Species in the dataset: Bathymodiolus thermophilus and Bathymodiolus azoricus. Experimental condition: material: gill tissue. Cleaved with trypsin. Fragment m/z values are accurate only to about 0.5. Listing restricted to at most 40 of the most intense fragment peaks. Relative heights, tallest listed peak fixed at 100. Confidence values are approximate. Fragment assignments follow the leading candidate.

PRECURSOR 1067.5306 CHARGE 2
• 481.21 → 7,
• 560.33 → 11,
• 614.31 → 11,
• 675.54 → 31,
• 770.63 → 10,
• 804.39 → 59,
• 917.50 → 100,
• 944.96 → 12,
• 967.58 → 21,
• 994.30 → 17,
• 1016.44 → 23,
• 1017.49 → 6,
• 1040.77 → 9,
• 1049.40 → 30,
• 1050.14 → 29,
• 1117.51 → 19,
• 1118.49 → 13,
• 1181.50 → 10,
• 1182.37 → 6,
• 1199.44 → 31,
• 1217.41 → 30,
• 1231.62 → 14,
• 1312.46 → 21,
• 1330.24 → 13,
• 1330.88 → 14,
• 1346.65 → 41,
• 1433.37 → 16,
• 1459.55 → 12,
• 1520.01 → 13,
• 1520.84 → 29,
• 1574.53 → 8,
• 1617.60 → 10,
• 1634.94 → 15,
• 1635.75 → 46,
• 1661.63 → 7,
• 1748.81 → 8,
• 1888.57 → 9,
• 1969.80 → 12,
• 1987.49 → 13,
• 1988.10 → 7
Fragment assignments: y8 = 917.50, y7 = 804.39, y15 = 1635.75, y12 = 1346.65, b12-H2O = 1199.44, y6 = 675.54, b12 = 1217.41, y14 = 1520.84, y9 = 1016.44, b13-H2O = 1312.46, y18^2 = 967.58, y10 = 1117.51, y11 = 1231.62, b14 = 1459.55, b19-H2O = 1969.80, b6 = 614.31, y5 = 560.33, y15-H2O = 1617.60, b15 = 1574.53, y16 = 1748.81, b16 = 1661.63, b19 = 1988.10, b5-H2O = 481.21
Rank 1: TVNAIDSSN[+0.9840]NTVIEDSNLVK [85%] / TVNAIDSSNN[+0.9840]TVIEDSNLVK [15%]
Modified residues: deamidation on N9 | Formula: C88H148N24O37 | Precursor mass error: +1.4 ppm | Explained intensity: 70% | Cleavages seen: 14 of 19 | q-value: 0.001 | Observed mass: 2133.047 Da